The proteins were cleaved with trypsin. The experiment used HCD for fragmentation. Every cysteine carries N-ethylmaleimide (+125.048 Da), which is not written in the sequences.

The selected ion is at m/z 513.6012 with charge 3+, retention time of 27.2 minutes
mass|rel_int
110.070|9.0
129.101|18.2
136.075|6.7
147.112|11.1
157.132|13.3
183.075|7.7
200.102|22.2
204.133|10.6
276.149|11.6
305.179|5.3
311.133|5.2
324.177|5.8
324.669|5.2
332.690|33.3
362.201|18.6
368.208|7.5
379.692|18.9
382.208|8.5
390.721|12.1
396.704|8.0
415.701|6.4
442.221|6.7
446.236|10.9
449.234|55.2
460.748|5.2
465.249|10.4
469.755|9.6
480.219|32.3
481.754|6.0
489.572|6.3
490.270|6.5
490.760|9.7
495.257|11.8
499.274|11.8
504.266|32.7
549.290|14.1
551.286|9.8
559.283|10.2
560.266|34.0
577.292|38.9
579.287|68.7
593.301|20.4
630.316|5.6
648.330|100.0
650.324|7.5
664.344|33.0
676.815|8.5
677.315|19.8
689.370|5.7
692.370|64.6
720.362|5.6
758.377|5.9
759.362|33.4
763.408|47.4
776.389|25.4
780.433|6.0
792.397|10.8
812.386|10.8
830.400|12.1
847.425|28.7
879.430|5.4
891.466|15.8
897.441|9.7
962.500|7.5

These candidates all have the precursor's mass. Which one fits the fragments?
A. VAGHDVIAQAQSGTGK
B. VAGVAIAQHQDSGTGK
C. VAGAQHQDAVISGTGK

The answer is A, VAGHDVIAQAQSGTGK. Matched b and y ions per candidate: 20 for A, 6 for B and 6 for C.

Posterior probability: 99%
Interpreted peaks: y(7) 648.330 | b(6) 579.287 | b(7) 692.370 | y(5) 449.234 | b(8) 763.408 | y(6) 577.292 | y(6)-17 560.266 | y(8)-17 759.362 | b(5) 480.219 | y(9) 847.425 | y(8) 776.389 | AQ internal 200.102 | y(8)-18^2+ 379.692 | y(4) 362.201 | y(1)-18 129.101 | b(9) 891.466 | y(9)-17 830.400 | y(1) 147.112 | b(9)^2+ 446.236 | y(2) 204.133 | y(6)-18 559.283 | H immonium 110.070 | b(8)^2+ 382.208 | b(10) 962.500 | y(9)-17^2+ 415.701 | b(10)^2+ 481.754 | y(8)-18 758.377 | y(7)-18 630.316 | y(15)^2+ 720.362 | y(3) 305.179 | y(7)^2+ 324.669